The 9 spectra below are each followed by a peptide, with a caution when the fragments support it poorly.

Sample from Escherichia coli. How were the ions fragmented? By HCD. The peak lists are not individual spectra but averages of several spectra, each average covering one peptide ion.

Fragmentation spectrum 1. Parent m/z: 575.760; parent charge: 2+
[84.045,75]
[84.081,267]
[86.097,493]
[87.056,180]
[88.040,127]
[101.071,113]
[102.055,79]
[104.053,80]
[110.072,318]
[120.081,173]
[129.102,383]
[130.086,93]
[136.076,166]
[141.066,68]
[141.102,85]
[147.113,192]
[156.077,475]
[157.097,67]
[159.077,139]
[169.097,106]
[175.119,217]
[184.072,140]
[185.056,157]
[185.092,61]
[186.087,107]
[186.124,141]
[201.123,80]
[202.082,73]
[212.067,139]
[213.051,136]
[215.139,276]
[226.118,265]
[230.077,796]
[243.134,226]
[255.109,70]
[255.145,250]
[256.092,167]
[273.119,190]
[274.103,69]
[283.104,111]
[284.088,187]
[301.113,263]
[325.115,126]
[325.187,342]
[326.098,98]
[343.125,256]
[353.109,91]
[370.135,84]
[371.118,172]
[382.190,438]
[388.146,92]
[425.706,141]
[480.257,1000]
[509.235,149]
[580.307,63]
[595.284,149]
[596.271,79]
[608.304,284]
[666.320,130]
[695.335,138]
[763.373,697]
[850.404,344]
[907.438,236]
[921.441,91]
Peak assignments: y1 +H (156.077); y2 +V (255.145); y4 +PQ (480.257); y5 +D (595.284); y6 +A (666.320); y7 +P (763.373); y7(2+) (382.190); y8 +S (850.404); y8(2+) (425.706); y9 +A (921.441); b2 +NN(+0.98) (230.077); b3 +A (301.113); b4 +S (388.146); b2-18 (212.067); b2-17 (213.051); b3-18 (283.104); b3-17 (284.088); b4-18 (370.135); b4-17 (371.118); a1 (87.056); a2 (202.082); a3 (273.119); internal AS-18 (141.066); internal PA-28 (141.102); internal SP-28 (157.097); internal AS (159.077); internal PA (169.097); internal SP (185.092); internal PQ (226.118); internal N(+0.98)AS-18 (256.092); internal N(+0.98)AS (274.103); internal PQV (325.187); internal PADPQ (509.235); internal PADPQV (608.304); imm(Q-17) (84.045); imm(D) (88.040); imm(Q) (101.071); imm(H) (110.072)
What it could be:
1) NN(+0.98)ASPADPQVH [weak]
2) N(+0.98)NASPADPQVH [weak]
Same sequence; the site is what is uncertain.
Protein match: 33 kDa chaperonin (hslO, P0A6Y5) | Residues: 282-292

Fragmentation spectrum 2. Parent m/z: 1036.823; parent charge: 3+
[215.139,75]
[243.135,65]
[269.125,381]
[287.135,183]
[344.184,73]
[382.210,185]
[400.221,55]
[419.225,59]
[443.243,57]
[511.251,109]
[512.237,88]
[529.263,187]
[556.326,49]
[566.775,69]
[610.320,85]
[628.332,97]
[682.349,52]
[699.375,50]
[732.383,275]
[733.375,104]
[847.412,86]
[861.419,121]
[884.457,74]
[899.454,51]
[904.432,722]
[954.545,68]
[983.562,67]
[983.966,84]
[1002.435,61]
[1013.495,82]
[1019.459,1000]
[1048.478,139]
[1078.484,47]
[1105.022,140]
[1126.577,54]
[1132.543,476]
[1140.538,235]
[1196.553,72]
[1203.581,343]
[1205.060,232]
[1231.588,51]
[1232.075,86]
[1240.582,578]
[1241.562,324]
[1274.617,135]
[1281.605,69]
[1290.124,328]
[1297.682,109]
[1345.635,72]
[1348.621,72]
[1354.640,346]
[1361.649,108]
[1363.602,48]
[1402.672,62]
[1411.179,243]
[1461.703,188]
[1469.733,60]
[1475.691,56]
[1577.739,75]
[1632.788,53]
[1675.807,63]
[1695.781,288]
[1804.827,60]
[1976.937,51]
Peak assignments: y6 (732.383); y7 +D (847.412); y8 +G (904.432); y9 +N(+0.98) (1019.459); y10 +L (1132.543); y10(2+) (566.775); y11 +A (1203.581); y12 +A (1274.617); y13 +S (1361.649); b3 +NAT (287.135); b4 +L (400.221); b5 +E (529.263); b6 +V (628.332); b7 +A (699.375); b9 +EA (899.454); b12 +LER (1297.682); b14 +N(+0.98)G (1469.733); b15 +Y (1632.788); b19 (1976.937); y9-17 (1002.435); y22-18(2+) (1196.553); y23-18(2+) (1232.075); y24-18(2+) (1281.605); b3-18 (269.125); b4-18 (382.210); b5-18 (511.251); b5-17 (512.237); b6-18 (610.320); b7-17 (682.349); internal TL (215.139); internal LE (243.135); internal TLE (344.184); y6+i (733.375)
What it could be:
1) NATLEVAEALERN(+0.98)GYN(+0.98)SAALN(+0.98)GDMNQALR [moderate]
2) N(+0.98)ATLEVAEALERN(+0.98)GYNSAALN(+0.98)GDMNQALR [very weak]
3) N(+0.98)ATLEVAEALERNGYN(+0.98)SAALN(+0.98)GDMNQALR [very weak]
Same sequence; the site is what is uncertain.
Protein match: ATP-dependent RNA helicase DeaD (deaD, P0A9P6) | Residues: 256-284

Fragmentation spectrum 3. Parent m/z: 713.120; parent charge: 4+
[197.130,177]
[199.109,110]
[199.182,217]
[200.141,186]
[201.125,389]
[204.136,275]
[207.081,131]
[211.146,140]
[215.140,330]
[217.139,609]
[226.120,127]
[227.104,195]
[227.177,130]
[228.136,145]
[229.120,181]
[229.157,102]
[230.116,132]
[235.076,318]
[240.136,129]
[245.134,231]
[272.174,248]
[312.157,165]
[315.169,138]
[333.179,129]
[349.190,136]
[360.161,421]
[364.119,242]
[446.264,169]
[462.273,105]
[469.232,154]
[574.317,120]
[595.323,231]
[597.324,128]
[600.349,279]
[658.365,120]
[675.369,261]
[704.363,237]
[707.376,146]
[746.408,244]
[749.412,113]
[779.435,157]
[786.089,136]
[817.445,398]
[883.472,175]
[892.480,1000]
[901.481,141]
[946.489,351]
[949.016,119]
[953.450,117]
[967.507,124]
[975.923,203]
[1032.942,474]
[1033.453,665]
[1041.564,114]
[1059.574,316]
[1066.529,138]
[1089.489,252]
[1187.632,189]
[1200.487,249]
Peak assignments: y2 +GK (204.136); y3 +E (333.179); y4 +L (446.264); y5 +Q (574.317); y6 +T (675.369); y7 +A (746.408); y8 +A (817.445); y9 +E (946.489); y10 +L (1059.574); y11 +Q (1187.632); y12(2+) +K (658.365); y14(2+) +LE (779.435); y16(2+) +PE (892.480); y16(3+) (595.323); y17(2+) +I (949.016); y24(3+) (901.481); b2 +M(+15.99)S (235.076); b3 +E (364.119); b8 (953.450); b9 +I (1066.529); y3-18 (315.169); y16-18(2+) (883.472); a2 (207.081); internal PE-28 (199.109); internal IP (211.146); internal PE (227.104); internal TQ (230.116); internal YGK (349.190); internal YGKI (462.273); internal PELE (469.232); internal PELEK (597.324)
What it could be:
1) M(+15.99)SELQYGKIPELEKQLEAATQLEGK [very strong]
Mods: oxidation on M1 | Chemical formula: C124H205N31O43S | Protein match: Chaperone protein ClpB (clpB, P63284) | Residues: 498-522 | Residues the ladder does not order: L4-K8, P10-E11, L12-E13, G24-K25

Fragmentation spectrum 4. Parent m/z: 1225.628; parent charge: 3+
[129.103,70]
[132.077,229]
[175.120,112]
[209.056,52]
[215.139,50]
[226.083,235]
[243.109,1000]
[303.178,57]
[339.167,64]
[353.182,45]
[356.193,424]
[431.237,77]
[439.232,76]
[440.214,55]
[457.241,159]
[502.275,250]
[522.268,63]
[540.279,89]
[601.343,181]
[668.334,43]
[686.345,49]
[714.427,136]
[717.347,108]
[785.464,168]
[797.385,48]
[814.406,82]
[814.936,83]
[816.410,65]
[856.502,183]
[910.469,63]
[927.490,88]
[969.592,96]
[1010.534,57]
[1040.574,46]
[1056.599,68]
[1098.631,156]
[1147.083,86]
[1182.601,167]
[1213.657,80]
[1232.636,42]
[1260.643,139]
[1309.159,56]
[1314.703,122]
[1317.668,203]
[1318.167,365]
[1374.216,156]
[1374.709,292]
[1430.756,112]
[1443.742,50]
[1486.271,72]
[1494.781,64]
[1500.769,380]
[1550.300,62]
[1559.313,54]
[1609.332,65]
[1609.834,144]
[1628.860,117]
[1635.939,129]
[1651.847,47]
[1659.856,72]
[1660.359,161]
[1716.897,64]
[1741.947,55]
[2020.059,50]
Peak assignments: y1 +R (175.120); y2 +Q (303.178); y3 +Q (431.237); y4 +A (502.275); y5 +V (601.343); y6 +L (714.427); y7 +A (785.464); y8 +A (856.502); y9 +L (969.592); y10 +E (1098.631); y11 +D (1213.657); y12 +T (1314.703); y13 +E (1443.742); y14 +G (1500.769); y15 +K (1628.860); y15(2+) (814.936); y16 +L (1741.947); y18 +FM (2020.059); y18(2+) (1010.534); y21(2+) +GTD (1147.083); y22(2+) +A (1182.601); y24(2+) +GV (1260.643); y25(2+) +N(+0.98) (1318.167); y26(2+) +I (1374.709); y29(2+) +QQL (1559.313); y30(2+) +T (1609.834); y31(2+) +T (1660.359); y32(2+) +L (1716.897); b2 +NQ (243.109); b3 +L (356.193); b4 +T (457.241); b6 +TQ (686.345); b7 +Q (814.406); b8 +L (927.490); b9 +I (1040.574); y25-18(2+) (1309.159); y28-18(2+) (1486.271); y29-18(2+) (1550.300); y31-17(2+) (1651.847); b2-17 (226.083); b3-17 (339.167); b4-18 (439.232); b4-17 (440.214); b5-18 (540.279); b6-18 (668.334); b7-17 (797.385); b8-17 (910.469); internal LT (215.139)
What it could be:
1) NQLTTQQLIN(+0.98)GVAGTDFMLKGETDELAALVAQQR [very strong]
Mods: deamidation on N10 | Chemical formula: C157H260N44O55S | Protein match: Periplasmic chaperone PpiD (ppiD, P0ADY1) | Residues: 158-191 | Residues the ladder does not order: N1-Q2, G11-V12, G14-D16, F17-M18

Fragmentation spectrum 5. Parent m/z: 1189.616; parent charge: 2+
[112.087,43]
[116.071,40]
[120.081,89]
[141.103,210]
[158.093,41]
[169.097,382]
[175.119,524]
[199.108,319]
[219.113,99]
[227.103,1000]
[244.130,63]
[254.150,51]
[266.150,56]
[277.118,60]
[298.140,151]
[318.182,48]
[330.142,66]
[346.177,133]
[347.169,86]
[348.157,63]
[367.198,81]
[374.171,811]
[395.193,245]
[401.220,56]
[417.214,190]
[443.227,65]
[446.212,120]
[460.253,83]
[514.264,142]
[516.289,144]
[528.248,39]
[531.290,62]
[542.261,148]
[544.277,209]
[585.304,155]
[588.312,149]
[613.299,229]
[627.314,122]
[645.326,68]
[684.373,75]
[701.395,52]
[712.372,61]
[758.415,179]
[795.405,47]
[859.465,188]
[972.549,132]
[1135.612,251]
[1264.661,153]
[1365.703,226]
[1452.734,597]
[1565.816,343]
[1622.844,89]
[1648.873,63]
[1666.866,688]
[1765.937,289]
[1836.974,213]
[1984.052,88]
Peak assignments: y1 +R (175.119); y3 +GD (347.169); y4 +L (460.253); y5 +A (531.290); y6 +G (588.312); y7 +L (701.395); y8 +G (758.415); y9 +T (859.465); y10 +L (972.549); y11 +Y (1135.612); y12 +E (1264.661); y13 +T (1365.703); y14 +S (1452.734); y15 +L (1565.816); y16 +T (1666.866); y17 +V (1765.937); y18 +A (1836.974); y19 +F (1984.052); b2 +PA (169.097); b3 +P (266.150); b4 +E (395.193); b5 +F (542.261); b6 +A (613.299); b7 +V (712.372); y1-17 (158.093); y3-17 (330.142); y4-17 (443.227); y5-17 (514.264); y7-17 (684.373); b8-18 (795.405); a2 (141.103); a4 (367.198); a6 (585.304); internal PE-28 (199.108); internal FA (219.113); internal PE (227.103); internal EF (277.118); internal APE (298.140); internal FAV (318.182); internal EFA (348.157); internal PEF (374.171); internal PEFAV (544.277); internal PEFAVT (645.326); imm(R-17) (112.087); imm(F) (120.081)
What it could be:
1) PAPEFAVTLSTEYLTGLGALGDR [very strong]
Mods: none | Chemical formula: C107H168N26O35 | Protein match: Chemotaxis protein CheW (cheW, P0A964) | Residues: 118-140 | Residues the ladder does not order: P1-A2, G21-D22

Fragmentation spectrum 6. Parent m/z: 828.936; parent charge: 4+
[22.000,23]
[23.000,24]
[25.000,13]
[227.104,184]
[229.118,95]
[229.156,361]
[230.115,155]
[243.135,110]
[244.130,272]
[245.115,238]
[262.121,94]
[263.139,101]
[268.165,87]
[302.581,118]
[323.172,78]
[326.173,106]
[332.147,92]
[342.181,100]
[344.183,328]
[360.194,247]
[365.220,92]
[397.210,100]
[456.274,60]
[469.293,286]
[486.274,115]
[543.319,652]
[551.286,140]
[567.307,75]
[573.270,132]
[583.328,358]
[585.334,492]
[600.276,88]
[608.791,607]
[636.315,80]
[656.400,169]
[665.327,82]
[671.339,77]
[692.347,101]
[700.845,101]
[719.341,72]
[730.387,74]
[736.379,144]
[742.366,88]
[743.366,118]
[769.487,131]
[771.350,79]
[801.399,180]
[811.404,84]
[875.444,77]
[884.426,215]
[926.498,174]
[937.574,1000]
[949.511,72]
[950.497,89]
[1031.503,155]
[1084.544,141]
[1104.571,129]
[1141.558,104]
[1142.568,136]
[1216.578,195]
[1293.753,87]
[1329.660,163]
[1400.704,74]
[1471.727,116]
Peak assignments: y5 (543.319); y6 +L (656.400); y7 +L (769.487); y9 +PA (937.574); y9(2+) (469.293); y12 +ENL (1293.753); b7 (771.350); b8 +L (884.426); b9 +F (1031.503); b10(2+) +N (573.270); b11 +A (1216.578); b11(2+) (608.791); b12 +I (1329.660); b12(2+) (665.327); b13 +A (1400.704); b13(2+) (700.845); b14 +A (1471.727); b14(2+) (736.379); b11-17(2+) (600.276); b13-17(2+) (692.347); internal VE (229.118); internal IE (243.135); internal FN (262.121); internal PAV (268.165); internal PAVE (397.210)
What it could be:
1) NGDQREALFNAIAAYASNIENLPALLPAVEK [strong]
Mods: none | Chemical formula: C147H234N40O47 | Protein match: Flavohemoprotein (hmp, P24232) | Residues: 50-80 | Residues the ladder does not order: N1-A7, Y15-I19, E20-L22, P23-A24, P27-K31

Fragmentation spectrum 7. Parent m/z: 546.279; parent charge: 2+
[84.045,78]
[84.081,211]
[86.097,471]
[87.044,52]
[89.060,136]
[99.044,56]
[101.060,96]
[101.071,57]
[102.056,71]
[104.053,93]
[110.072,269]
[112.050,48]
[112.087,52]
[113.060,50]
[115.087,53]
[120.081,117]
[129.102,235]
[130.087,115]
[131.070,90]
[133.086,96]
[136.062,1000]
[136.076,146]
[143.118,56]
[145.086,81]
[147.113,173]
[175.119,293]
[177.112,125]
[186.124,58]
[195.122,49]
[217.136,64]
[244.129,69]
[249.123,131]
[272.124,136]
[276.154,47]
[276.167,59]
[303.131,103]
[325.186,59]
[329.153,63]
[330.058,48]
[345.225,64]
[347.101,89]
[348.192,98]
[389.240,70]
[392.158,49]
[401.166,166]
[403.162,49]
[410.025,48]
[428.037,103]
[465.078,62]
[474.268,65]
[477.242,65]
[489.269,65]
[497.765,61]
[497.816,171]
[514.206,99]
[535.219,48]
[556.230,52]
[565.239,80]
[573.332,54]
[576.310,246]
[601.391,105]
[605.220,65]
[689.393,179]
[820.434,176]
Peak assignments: y1 +R (175.119); y4 +NTS (477.242); y5 +V (576.310); y6 +I (689.393); y7 +M (820.434); b3 +N(+0.98)GV (272.124); b4 +M (403.162); a3 (244.129); internal NTS (303.131); imm(L/I) (86.097); imm(M) (104.053); imm(R-17) (112.087)
What it could be:
1) N(+0.98)GVMIVNTSR [very strong]
Mods: deamidation on N1 | Chemical formula: C44H78N14O16S | Protein match: D-lactate dehydrogenase (ldhA, P52643) | Residues: 225-234 | Residues the ladder does not order: N1-V3, N7-S9

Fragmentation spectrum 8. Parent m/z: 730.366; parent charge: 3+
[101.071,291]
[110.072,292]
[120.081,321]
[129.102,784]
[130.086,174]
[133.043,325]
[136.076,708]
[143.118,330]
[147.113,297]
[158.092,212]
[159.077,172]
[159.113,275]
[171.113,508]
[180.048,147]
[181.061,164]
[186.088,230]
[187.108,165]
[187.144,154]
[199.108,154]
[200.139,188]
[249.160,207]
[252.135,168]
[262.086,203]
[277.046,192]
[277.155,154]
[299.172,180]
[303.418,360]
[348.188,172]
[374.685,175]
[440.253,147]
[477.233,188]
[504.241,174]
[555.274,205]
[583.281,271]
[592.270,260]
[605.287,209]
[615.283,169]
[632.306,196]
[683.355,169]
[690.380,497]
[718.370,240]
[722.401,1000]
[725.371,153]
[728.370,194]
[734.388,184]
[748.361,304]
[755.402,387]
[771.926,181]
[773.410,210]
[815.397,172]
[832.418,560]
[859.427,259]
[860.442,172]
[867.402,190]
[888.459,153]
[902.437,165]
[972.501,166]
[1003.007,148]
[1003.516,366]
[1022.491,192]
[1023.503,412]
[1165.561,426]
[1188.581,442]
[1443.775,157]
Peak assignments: y1 +K (147.113); y3 +SN (348.188); y4 +E (477.233); y5 +Q (605.287); y6 +L (718.370); y7 +N (832.418); y11 (1188.581); b2 +NA (186.088); b5 +DKW (615.283); b6 +L (728.370); b7 +S (815.397); b8 +S (902.437); y1-18 (129.102); y1-17 (130.086); a2 (158.092); imm(Q) (101.071)
What it could be:
1) NADKWLSSVN(+0.98)AGLNLQESNK [moderate]
2) NADKWLSSVNAGLN(+0.98)LQESNK [very weak]
Same sequence; the site is what is uncertain.

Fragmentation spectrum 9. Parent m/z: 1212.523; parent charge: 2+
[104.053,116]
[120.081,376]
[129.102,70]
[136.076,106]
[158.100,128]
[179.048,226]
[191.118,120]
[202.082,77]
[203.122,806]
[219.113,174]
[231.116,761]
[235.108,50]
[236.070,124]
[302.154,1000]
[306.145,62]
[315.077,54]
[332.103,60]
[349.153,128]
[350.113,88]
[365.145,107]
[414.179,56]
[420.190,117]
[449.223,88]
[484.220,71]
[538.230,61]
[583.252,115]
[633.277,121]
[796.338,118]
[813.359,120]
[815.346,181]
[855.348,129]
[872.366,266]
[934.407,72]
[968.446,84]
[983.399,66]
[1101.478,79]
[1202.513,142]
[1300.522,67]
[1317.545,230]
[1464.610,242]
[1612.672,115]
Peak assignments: y1 +C(+57.02) (179.048); y2 +G (236.070); y3 +N (350.113); y7 (815.346); y8 +G (872.366); y10 +TQ (1101.478); y11 +T (1202.513); y12 +D (1317.545); y13 +F (1464.610); b2 +MV (231.116); b3 +A (302.154); b4 +F (449.223); b7 +SNY (813.359); y3-18 (332.103); y8-17 (855.348); y9-17 (983.399); y12-17 (1300.522); b7-17 (796.338); a2 (203.122); internal AF-28 (191.118); internal SN (202.082); internal AF (219.113); internal FS (235.108); internal AFS (306.145); internal FSN (349.153); internal SNY (365.145); internal AFSN (420.190); imm(M) (104.053); imm(F) (120.081); imm(Y) (136.076)
What it could be:
1) MVAFSNYFFDTTQGHSQINGC(+57.02) [very strong]
Mods: carbamidomethylation on C21 | Chemical formula: C106H150N28O34S2 | Protein match: Tryptophanase (tnaA, P0A853) | Residues: 128-148 | Residues the ladder does not order: M1-V2, S5-Y7, T12-Q13, H15-I18